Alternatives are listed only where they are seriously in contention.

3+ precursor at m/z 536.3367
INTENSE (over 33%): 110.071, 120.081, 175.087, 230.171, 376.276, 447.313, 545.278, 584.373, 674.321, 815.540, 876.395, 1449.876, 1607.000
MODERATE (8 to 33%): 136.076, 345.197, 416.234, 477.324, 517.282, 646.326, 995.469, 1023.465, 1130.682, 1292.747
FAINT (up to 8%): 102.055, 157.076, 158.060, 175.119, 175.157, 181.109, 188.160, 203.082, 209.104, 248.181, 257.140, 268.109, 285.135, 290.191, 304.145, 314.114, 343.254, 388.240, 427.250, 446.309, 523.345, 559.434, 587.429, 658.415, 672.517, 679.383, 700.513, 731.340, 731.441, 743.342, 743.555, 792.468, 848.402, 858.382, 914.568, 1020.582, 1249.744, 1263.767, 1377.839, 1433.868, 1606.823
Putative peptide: (+229.16)-K(+229.16)LDLSDTK(+229.16), fairly confident
Modified residues: a TMT 6/10/11-plex tag on the N-terminus, a TMT 6/10/11-plex tag on K1 and a TMT 6/10/11-plex tag on K8; Formula: C63[13C]12H130N13[15N]3O21; Calculated mass: 1605.9910 Da; Error: -1.7 ppm; Matched intensity: 26%; Backbone bonds with an ion: 6 of 7
Peak annotations: 230.17: tag ion | 376.28: y1 | 477.32: y2 | 559.43: a1 | 587.43: b1 | 672.52: a2 | 679.38: y4 | 700.51: b2 | 792.47: y5 | 815.54: b3 | 1020.58: y7 | 1130.68: b6 | 1607.00: precursor

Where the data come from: Organism(s): Homo sapiens. Conditions of this sample: material: esophageal biopsy; multiplexed: Barrett's esophagus, paired adjacent normal and non-Barrett's control biopsies. The proteins were cleaved with trypsin. The data come from Q Exactive HF-X. Peaks come from MaxQuant's processed lists, in which most multiply charged fragments are given as 1+.